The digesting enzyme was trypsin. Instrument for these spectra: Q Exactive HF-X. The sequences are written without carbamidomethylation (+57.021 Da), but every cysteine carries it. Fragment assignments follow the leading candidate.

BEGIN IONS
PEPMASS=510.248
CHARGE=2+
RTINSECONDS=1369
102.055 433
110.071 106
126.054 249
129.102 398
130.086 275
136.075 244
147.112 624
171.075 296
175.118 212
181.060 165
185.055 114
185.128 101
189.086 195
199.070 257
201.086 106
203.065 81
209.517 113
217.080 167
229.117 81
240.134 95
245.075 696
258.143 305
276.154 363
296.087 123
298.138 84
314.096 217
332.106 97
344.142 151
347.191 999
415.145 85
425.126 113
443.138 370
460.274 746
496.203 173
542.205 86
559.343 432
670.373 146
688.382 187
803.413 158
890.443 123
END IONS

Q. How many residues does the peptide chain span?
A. Peptide length = 9 residues.

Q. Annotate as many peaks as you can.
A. 147.112 = y1, 276.154 = y2, 347.191 = y3, 460.274 = y4, 559.343 = y5, 688.382 = y6, 803.413 = y7, 890.443 = y8, 217.080 = b2, 332.106 = b3, 129.102 = y1-H2O, 130.086 = y1-NH3, 258.143 = y2-H2O, 670.373 = y6-H2O, 199.070 = b2-H2O, 314.096 = b3-H2O, 443.138 = b4-H2O, 542.205 = b5-H2O, 102.055 = a1, 189.086 = a2, 185.055 = internal SD-H2O, 185.128 = internal IA, 201.086 = internal AE, 203.065 = internal SD, 229.117 = internal EV, 245.075 = internal DE, 344.142 = internal DEV

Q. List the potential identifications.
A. ESDEVIAEK
Certainty: 0.99